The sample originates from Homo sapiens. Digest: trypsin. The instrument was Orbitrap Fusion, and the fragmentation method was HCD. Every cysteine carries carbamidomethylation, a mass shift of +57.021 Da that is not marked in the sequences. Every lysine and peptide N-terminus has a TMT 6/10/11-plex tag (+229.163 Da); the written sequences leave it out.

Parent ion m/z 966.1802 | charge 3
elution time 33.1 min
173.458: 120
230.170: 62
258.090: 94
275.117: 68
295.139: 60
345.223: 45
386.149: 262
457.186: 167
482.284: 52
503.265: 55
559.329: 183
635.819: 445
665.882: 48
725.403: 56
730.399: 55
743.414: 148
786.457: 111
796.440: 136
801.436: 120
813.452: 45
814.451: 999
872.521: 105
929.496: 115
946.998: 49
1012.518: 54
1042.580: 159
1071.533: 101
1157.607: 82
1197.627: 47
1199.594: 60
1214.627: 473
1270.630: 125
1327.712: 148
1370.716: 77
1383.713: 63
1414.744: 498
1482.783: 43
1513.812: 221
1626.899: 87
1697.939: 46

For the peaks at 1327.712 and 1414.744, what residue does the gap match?
Gap 87.032: serine (S), residue mass 87.032.

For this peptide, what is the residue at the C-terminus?
The residue is arginine (R).

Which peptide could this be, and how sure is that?
1) VTEPSAPCQALVSIGDLQATFHGIR (99%)

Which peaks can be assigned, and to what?
345.223 (y3), 482.284 (y4), 730.399 (y6), 801.436 (y7), 929.496 (y8), 1042.580 (y9), 1157.607 (y10), 1214.627 (y11), 1327.712 (y12), 1414.744 (y13), 1513.812 (y14), 1626.899 (y15), 1697.939 (y16), 559.329 (b3), 743.414 (b5), 814.451 (b6), 1071.533 (b8), 1199.594 (b9), 1270.630 (b10), 1383.713 (b11), 1482.783 (b12), 725.403 (b5-H2O), 796.440 (b6-H2O), 786.457 (a6), 258.090 (int(PC)), 386.149 (int(PCQ)), 457.186 (int(APCQ)), 230.170 (whole tag)